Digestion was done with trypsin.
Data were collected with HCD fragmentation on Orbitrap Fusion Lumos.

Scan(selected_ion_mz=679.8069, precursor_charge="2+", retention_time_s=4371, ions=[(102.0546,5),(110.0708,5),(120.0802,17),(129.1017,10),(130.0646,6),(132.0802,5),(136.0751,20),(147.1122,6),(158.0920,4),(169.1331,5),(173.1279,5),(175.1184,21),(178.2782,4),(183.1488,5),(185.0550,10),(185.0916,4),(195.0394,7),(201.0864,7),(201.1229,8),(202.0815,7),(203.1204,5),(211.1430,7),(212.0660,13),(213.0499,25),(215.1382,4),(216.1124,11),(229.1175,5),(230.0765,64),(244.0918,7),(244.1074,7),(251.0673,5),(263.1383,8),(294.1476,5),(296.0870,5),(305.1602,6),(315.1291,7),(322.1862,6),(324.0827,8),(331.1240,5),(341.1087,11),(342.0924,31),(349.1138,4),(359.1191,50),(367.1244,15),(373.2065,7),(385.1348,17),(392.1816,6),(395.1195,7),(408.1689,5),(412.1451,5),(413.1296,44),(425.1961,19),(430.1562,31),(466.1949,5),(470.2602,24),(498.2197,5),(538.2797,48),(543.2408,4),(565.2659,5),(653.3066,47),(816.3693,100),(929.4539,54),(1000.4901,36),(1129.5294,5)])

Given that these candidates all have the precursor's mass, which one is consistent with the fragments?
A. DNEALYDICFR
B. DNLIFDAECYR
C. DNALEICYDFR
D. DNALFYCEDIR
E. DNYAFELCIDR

A, i.e. DNEALYDICFR.

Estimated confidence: firm
Annotation:
175.1184,y1+
322.1862,y2+
425.1961,y3+
538.2797,y4+
653.3066,y5+
816.3693,y6+
929.4539,y7+
1000.4901,y8+
1129.5294,y9+
565.2659,y9++
230.0765,b2+
359.1191,b3+
430.1562,b4+
543.2408,b5+
158.0920,y1-NH3+
305.1602,y2-NH3+
408.1689,y3-NH3+
212.0660,b2-H2O+
213.0499,b2-NH3+
341.1087,b3-H2O+
342.0924,b3-NH3+
412.1451,b4-H2O+
413.1296,b4-NH3+
202.0815,a2+
331.1240,a3+
201.0864,internal EA
201.1229,internal DI-CO
229.1175,internal DI
244.0918,internal NE
315.1291,internal NEA
392.1816,internal LYD
102.0546,imm E
120.0802,imm F
136.0751,imm Y